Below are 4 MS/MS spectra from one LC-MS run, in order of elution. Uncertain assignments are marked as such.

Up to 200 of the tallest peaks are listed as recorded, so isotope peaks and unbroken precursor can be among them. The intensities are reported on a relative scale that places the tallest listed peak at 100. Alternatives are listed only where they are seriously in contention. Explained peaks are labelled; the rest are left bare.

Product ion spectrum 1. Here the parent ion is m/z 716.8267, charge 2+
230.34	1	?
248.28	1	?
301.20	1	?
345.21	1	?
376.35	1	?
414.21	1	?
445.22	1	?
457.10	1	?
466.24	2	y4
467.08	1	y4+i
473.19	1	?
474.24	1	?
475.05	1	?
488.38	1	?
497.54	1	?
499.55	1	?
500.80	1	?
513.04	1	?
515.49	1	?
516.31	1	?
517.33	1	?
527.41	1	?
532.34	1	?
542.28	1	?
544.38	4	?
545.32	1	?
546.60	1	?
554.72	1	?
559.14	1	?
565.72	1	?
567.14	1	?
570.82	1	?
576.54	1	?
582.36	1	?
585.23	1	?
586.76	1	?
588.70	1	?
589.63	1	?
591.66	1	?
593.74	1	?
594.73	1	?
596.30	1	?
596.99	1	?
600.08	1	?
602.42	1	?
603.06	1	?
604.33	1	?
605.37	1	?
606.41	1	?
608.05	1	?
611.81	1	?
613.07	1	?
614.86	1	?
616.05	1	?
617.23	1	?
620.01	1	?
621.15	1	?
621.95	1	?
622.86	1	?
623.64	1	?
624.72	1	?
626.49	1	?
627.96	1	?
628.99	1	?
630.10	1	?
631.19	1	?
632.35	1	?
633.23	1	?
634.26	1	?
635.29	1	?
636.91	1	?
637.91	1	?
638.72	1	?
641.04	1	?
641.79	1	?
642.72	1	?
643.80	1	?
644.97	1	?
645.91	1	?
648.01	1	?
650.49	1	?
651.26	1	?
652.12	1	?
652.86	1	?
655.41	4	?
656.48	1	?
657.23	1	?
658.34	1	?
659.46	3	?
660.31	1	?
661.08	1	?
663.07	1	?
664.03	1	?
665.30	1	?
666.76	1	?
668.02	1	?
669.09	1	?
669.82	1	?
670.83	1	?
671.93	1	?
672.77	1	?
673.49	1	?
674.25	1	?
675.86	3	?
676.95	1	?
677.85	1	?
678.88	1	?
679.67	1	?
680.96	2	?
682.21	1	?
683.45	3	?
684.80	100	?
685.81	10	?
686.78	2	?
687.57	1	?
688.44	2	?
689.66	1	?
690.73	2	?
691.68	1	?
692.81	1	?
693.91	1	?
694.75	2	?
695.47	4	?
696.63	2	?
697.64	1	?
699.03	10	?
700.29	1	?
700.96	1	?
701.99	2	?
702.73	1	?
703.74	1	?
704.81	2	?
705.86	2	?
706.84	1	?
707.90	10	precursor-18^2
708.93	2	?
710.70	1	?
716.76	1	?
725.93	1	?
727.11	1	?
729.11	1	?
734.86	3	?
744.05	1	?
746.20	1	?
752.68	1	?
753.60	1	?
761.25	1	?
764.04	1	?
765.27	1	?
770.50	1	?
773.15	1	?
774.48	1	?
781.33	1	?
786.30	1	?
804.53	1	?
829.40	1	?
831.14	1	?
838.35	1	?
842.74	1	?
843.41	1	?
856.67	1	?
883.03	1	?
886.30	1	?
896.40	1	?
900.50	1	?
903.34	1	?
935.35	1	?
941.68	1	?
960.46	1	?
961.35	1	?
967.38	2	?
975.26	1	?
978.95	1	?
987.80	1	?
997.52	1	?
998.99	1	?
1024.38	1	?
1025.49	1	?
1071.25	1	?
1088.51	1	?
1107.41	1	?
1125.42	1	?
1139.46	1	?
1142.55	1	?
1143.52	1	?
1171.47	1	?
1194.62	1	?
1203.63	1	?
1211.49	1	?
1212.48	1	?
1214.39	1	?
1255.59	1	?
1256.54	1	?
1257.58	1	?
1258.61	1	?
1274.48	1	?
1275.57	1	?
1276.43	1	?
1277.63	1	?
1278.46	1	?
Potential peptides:
- (tmt)-DQM(ox)SMEGFSR, probability 45%
- (tmt)-DQMSM(ox)EGFSR, probability 15%
- another sequence or form, probability 40%
The doubt is over which residue is modified.

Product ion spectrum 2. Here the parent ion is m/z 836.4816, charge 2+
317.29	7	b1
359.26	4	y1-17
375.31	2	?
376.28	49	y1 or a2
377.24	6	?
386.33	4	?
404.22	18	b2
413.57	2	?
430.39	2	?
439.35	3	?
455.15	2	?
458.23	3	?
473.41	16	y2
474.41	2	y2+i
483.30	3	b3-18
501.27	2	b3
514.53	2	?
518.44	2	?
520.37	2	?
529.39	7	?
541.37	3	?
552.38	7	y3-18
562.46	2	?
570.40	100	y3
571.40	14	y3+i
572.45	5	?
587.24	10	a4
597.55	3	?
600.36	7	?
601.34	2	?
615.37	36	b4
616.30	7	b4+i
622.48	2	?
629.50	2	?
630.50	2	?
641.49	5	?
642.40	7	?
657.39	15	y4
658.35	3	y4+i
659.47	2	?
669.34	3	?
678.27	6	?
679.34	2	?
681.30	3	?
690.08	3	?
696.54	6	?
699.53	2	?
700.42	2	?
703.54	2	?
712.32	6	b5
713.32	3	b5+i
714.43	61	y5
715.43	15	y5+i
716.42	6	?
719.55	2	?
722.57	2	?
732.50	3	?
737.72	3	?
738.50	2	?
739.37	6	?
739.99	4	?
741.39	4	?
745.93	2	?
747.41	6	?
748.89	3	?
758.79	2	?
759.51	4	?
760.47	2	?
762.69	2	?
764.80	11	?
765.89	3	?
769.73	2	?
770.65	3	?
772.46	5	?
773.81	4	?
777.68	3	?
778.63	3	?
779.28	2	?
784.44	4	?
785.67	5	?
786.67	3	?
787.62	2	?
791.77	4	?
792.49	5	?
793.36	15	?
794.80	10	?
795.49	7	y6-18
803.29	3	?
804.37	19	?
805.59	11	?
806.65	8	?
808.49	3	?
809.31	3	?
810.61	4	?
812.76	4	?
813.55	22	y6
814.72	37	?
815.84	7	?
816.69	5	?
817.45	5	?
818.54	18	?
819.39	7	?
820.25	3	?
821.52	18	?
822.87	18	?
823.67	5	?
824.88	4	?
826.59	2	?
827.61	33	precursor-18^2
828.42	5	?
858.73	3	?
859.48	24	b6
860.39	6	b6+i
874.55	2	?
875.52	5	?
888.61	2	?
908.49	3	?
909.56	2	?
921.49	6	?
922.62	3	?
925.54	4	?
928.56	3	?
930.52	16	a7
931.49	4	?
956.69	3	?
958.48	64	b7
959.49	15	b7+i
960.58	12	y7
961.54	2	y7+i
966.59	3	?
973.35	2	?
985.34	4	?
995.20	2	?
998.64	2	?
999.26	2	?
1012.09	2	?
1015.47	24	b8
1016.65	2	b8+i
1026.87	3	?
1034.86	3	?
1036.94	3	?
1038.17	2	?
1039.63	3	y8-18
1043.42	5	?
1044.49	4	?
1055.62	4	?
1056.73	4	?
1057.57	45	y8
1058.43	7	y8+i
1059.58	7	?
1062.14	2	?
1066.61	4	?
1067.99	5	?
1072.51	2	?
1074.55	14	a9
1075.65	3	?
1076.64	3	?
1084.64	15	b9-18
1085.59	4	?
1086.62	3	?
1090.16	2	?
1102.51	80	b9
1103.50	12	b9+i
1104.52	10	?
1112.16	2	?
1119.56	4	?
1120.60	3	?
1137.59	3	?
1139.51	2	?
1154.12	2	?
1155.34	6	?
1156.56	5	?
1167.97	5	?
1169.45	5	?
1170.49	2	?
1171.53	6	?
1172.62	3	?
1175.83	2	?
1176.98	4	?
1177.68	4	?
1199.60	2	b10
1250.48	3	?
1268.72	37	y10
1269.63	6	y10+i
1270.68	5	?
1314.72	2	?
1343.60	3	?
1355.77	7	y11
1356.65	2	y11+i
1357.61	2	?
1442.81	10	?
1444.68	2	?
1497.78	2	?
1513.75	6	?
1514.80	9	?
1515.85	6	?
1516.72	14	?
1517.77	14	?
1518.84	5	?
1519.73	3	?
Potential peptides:
- (tmt)-SSPNPFVGSPPK(tmt), probability 99%
Formula: C71[13C]8H124N16[15N]2O21; Theoretical neutral mass: 1670.9398 Da; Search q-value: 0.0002

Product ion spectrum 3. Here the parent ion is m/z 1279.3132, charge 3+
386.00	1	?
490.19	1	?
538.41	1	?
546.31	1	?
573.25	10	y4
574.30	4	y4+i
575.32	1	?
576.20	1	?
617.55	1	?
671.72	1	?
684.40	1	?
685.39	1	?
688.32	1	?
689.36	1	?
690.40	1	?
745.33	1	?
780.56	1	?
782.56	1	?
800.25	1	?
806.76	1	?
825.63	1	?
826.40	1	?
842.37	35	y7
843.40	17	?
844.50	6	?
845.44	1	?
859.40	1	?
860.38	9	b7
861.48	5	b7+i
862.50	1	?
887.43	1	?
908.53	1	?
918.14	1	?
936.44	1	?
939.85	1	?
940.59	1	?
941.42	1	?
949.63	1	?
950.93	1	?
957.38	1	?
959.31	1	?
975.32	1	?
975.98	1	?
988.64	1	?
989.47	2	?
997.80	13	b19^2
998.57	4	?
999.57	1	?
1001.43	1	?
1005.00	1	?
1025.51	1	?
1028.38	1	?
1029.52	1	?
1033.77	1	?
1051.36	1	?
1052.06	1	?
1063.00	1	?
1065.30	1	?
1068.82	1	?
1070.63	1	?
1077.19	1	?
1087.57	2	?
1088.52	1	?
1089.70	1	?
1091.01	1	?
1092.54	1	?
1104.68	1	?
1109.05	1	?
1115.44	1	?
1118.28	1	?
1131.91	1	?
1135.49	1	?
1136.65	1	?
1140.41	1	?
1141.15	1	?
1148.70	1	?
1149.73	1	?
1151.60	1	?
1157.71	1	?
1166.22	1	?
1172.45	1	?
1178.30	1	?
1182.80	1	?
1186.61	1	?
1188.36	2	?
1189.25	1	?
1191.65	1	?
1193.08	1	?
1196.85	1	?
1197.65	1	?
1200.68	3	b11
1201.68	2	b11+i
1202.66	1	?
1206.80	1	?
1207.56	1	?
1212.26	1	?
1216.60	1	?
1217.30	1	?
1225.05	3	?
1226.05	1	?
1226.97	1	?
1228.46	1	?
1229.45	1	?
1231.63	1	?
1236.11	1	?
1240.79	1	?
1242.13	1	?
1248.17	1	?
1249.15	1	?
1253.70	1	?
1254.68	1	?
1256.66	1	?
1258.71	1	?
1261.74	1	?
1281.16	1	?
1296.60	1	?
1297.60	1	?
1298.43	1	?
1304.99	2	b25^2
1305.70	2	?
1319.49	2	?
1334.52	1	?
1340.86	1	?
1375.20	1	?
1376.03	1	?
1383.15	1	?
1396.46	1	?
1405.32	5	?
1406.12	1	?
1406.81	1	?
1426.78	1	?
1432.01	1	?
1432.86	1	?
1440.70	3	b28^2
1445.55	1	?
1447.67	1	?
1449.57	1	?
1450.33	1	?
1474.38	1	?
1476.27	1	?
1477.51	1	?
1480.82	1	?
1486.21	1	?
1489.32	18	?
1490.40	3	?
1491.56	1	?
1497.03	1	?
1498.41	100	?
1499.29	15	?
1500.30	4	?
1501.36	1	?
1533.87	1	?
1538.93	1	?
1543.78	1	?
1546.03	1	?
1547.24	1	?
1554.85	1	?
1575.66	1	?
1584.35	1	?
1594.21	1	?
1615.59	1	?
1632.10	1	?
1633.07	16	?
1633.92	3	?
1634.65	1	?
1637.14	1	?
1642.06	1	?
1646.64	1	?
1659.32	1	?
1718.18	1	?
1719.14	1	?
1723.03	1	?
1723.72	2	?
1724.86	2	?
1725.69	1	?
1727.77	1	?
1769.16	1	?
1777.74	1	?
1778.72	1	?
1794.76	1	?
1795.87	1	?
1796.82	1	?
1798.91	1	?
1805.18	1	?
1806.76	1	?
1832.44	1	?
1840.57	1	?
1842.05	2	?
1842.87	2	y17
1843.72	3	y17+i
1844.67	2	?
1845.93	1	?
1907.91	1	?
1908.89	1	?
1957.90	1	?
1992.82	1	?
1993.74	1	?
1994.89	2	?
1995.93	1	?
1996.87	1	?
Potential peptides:
- (tmt)-ATGSAQDGAVIAPSRPLGDALTLSEAEADPGDGLC(nem)R, probability 90%
Formula: C158[13C]4H264N45[15N]O59S; Theoretical neutral mass: 3834.8897 Da; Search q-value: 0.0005

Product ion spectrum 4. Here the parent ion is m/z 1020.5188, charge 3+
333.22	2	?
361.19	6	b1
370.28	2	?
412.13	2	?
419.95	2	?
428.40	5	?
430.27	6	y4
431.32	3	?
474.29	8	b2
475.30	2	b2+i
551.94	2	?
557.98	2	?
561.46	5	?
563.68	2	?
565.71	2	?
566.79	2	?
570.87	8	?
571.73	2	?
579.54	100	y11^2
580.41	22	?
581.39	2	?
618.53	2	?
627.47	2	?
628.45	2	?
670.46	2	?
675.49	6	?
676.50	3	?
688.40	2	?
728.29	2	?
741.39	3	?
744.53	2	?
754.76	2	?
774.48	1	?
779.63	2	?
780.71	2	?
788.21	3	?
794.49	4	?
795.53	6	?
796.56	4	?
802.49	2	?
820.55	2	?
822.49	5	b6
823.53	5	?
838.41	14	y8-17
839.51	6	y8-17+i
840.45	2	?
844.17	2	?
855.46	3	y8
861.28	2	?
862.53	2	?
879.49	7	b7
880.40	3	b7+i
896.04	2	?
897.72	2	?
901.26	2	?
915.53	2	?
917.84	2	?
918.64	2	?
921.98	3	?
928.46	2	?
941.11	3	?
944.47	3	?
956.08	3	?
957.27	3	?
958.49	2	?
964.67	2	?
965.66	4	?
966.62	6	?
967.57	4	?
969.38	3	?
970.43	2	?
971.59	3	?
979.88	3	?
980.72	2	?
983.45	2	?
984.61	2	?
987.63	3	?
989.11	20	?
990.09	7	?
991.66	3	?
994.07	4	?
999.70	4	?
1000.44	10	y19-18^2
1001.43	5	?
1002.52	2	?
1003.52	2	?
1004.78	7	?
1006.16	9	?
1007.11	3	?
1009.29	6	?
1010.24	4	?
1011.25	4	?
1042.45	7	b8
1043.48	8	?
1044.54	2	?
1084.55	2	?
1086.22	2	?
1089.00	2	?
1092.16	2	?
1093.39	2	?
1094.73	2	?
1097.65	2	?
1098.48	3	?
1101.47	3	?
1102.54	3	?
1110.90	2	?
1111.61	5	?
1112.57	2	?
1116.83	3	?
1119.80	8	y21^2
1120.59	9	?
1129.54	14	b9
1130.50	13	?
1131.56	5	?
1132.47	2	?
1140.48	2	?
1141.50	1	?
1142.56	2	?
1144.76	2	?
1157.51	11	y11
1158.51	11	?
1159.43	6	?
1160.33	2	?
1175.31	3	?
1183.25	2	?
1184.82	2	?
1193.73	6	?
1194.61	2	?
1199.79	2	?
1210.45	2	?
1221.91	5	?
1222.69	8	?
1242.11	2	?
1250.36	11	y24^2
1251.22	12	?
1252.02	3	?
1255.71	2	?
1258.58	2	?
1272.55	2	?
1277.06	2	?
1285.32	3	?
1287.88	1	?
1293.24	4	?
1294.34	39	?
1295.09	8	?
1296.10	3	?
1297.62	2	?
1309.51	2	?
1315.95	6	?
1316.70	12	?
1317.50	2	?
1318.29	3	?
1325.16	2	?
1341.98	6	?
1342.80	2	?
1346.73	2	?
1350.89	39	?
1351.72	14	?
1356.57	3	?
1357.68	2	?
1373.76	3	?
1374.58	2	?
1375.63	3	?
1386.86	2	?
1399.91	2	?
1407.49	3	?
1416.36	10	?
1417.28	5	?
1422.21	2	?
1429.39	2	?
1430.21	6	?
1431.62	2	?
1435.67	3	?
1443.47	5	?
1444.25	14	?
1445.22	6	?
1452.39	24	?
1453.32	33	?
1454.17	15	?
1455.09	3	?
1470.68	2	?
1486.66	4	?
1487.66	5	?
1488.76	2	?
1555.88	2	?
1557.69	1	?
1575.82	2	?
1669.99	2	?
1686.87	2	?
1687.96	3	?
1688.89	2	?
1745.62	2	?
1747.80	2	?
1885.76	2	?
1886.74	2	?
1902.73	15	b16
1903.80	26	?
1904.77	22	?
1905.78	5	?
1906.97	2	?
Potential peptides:
- (tmt)-MLSGGFGYSPFLSITDGNMPATRPASR, probability 99%
Formula: C132[13C]4H212N35[15N]O40S2; Theoretical neutral mass: 3058.5208 Da; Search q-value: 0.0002

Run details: Biological source: Mus musculus. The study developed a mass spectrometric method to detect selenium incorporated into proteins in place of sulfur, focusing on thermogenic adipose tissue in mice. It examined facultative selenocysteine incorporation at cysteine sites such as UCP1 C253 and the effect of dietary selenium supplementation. The digest was prepared with trypsin. Instrument: LTQ Orbitrap Velos; fragmentation: CID. Fragment masses are of low resolution, good to about 0.5 m/z.